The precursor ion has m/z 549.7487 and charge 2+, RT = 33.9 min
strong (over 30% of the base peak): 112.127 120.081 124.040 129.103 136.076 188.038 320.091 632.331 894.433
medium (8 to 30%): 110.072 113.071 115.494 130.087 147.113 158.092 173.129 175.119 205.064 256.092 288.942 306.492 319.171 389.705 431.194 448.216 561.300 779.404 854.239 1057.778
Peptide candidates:
* GM[+15.9949]DFAIESGR (prob. 99%)
Mods: oxidation on M2 | Molecular formula: C45H71N13O17S | Calculated mass: 1097.4812 Da | Mass error: +1.5 ppm | Cleavages seen: 7 of 9 | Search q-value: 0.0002 | From protein: Electron transfer flavoprotein-quinoneoxidoreductase ydiS (TPE_1241, S6A3N8) | Position in protein: 317-326
Marked peaks:
y1 +R 175.119
y3 +SG 319.171
y4 +E 448.216
y5 +I 561.300
y6 +A 632.331
y7 +F 779.404
y8 +D 894.433
b2 +GM[+15.9949] 205.064
b3 +D 320.091
y1-NH3 158.092
y4-NH3 431.194
b3-CH4SO 256.092
imm(F) 120.081

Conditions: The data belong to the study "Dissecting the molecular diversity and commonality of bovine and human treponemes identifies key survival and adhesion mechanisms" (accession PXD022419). Experimental condition: organism: Treponema pedis; material: cell pellet. The sample was digested using trypsin. Recorded on Q Exactive.